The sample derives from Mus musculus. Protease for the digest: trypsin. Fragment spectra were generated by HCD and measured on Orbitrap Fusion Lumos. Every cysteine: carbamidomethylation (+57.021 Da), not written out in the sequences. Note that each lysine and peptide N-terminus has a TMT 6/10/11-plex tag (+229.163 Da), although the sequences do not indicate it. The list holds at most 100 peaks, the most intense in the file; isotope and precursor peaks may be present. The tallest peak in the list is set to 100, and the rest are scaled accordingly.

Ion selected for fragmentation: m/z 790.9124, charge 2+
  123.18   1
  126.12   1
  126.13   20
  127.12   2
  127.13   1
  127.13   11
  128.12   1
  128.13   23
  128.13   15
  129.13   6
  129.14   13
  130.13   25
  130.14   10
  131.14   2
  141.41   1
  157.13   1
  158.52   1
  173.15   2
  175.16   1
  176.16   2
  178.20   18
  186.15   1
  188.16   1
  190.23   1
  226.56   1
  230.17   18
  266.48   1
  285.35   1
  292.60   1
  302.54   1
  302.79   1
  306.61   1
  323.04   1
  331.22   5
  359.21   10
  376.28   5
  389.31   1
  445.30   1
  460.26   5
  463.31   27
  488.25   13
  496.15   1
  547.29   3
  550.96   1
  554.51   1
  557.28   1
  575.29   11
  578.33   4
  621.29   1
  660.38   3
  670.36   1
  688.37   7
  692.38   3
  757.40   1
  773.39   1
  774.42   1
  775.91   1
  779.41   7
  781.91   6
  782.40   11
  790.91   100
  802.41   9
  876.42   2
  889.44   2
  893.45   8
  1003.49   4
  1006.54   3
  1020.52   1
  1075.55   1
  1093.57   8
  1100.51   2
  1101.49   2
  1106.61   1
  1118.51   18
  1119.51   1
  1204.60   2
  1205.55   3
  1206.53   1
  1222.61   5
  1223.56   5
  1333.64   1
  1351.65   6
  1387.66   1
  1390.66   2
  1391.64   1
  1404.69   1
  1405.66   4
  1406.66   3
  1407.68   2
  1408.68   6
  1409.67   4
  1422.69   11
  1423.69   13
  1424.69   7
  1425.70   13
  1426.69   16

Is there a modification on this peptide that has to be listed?
None to report.

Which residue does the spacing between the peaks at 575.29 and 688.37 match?
The spacing comes out at 113.08. That corresponds to leucine or isoleucine (L/I), residue mass 113.08.

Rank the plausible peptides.
EESLNSNDSK (confidence 0.99)

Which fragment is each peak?
precursor(2+): 790.91
y(2): 463.31
tag reporter: 130.13
tag reporter: 128.13
tag reporter: 126.13
b(8): 1118.51
whole tag: 230.17
tag reporter: 128.13
tag reporter: 129.14
b(2): 488.25
tag reporter: 127.13
precursor-NH3(2+): 782.40
b(3): 575.29
b(1): 359.21
tag reporter: 130.14
b(5): 802.41
y(8): 1093.57
y(6): 893.45
y(5): 779.41
b(4): 688.37
tag reporter: 129.13
precursor-H2O(2+): 781.91
a(1): 331.22
y(9): 1222.61
a(2): 460.26
y(1): 376.28
y(3): 578.33
b(7): 1003.49
y(8)(2+): 547.29
y(7): 1006.54
y(4): 692.38
a(4): 660.38
b(9): 1205.55
tag reporter: 131.14
b(8)-NH3: 1101.49
b(6): 889.44
y(6)-NH3: 876.42
tag reporter: 127.12
b(8)-H2O: 1100.51
y(9)-H2O: 1204.60
a(5): 774.42
b(4)-H2O: 670.36
y(8)-H2O: 1075.55
b(3)-H2O: 557.28
b(8) M+1: 1119.51
y(2)-H2O: 445.30
tag reporter: 128.12
tag reporter: 126.12
tag reporter: 127.13

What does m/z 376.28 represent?
The peak at m/z 376.28 belongs to y(1), i.e. the last residue (K), charge 1+.

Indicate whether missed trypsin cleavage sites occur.
Zero missed sites.

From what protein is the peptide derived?
Ribosome quality control complex subunit NEMF (Nemf, Q8CCP0), residues 789 to 798.